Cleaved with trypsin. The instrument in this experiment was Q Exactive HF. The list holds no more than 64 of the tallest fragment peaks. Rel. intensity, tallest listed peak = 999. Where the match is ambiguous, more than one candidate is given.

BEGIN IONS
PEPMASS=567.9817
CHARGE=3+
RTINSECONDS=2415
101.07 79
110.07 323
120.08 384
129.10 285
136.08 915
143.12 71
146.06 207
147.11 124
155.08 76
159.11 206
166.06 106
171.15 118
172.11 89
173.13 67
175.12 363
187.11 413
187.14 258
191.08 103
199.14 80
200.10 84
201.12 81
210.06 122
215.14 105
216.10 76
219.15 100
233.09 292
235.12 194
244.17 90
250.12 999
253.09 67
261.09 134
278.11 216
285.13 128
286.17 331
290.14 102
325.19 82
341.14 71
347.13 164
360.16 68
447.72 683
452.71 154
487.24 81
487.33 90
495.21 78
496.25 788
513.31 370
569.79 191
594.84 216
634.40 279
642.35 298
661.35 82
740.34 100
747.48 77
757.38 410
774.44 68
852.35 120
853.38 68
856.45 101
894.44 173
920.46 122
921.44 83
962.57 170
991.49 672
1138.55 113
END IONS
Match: QAVTNPQ(deam)NTLFAIKR
Certainty: more likely than not, 80%
Next best: QAVTNPQN(deam)TLFAIKR (less likely, 15%)
Observed mass: 1700.923 Da
Explained peaks (first sequence):
175.12	y1
487.33	y4
244.17	y4^2+
634.40	y5
747.48	y6
962.57	y8
594.84	y10^2+
200.10	b2
740.34	b7
496.25	b5-H2O
101.07	a1
172.11	a2
341.14	int(NPQ(deam))
120.08	Imm-F